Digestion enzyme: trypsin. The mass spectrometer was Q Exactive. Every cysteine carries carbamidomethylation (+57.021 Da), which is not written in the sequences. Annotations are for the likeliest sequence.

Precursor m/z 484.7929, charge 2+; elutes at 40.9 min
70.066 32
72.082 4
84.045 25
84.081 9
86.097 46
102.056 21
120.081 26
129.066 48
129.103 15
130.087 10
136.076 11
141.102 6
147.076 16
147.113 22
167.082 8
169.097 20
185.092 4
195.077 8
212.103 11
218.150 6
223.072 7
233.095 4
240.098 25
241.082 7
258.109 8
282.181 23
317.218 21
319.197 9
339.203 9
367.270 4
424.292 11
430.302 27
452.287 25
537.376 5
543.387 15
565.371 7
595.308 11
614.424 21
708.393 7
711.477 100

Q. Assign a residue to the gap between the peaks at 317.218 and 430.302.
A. Taking the difference yields 113.084, in agreement with leucine or isoleucine (L/I), residue mass 113.084.

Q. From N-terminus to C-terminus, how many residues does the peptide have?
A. The peptide is 9 residues long.

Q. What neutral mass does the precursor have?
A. A neutral mass of 967.571 Da follows from (m/z − 1.00728) × 2.

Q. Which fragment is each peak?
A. P immonium at 70.066, E-H2O immonium at 84.045, K-NH3 immonium at 84.081, L/I immonium at 86.097, a1 at 102.056, y1-H2O at 129.103, y1-NH3 at 130.087, int PA-CO at 141.102, y1 at 147.113, int PA at 169.097, b2-H2O at 240.098, b2-NH3 at 241.082, b2 at 258.109, int PAI at 282.181, y3 at 317.218, y4 at 430.302, int PAIIG at 452.287, y5 at 543.387, int PAIIGI at 565.371, y6 at 614.424, y7 at 711.477

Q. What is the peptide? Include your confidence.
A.
1) EQPAIIGIK (99%)

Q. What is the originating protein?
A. Outer membrane protein assembly factor BamA (yaeT, A0A0B7GPX9, Treponema phagedenis), residues 103 to 111; it is shared, with other genes numbering 1.